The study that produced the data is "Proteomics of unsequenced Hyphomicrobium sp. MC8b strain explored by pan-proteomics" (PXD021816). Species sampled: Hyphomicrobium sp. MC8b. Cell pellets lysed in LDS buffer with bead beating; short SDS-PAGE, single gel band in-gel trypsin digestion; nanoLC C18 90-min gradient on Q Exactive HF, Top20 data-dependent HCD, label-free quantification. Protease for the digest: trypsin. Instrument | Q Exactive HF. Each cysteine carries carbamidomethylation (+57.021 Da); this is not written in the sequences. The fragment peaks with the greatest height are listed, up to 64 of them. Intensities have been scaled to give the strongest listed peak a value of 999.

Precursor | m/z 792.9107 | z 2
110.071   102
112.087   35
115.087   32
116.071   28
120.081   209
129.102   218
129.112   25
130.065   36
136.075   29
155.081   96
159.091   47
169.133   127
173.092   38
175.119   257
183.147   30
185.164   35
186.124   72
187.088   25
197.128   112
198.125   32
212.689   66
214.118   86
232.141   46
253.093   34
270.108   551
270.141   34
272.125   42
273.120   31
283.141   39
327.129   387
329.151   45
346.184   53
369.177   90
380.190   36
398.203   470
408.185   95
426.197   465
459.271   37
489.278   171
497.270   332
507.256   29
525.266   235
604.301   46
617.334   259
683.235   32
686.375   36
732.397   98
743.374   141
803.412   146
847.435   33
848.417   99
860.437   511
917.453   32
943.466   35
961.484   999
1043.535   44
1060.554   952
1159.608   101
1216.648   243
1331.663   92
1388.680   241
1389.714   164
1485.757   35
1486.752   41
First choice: VPGDGVVTGWGTINGR
How sure: 99%
Next best: none
Mods: none | Molecular formula: C69H109N21O22 | Monoisotopic mass: 1583.8056 Da | Mass error: +0.8 ppm | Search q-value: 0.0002 | Stretches of unproven order: G11-T12
Peaks accounted for: 175.119 is y(1) | 232.141 is y(2) | 346.184 is y(3) | 459.271 is y(4) | 617.334 is y(6) | 803.412 is y(7) | 860.437 is y(8) | 961.484 is y(9) | 1060.554 is y(10) | 1159.608 is y(11) | 1216.648 is y(12) | 1331.663 is y(13) | 1388.680 is y(14) | 1485.757 is y(15) | 743.374 is y(15)^2 | 197.128 is b(2) | 369.177 is b(4) | 426.197 is b(5) | 525.266 is b(6) | 329.151 is y(3)-17 | 943.466 is y(9)-18 | 1043.535 is y(10)-17 | 408.185 is b(5)-18 | 507.256 is b(6)-18 | 169.133 is a(2) | 398.203 is a(5) | 497.270 is a(6) | 155.081 is PG internal | 270.108 is PGD internal | 272.125 is DGV internal | 327.129 is PGDG internal | 112.087 is imm R-17 | 159.091 is imm W | 1486.752 is y(15) M+1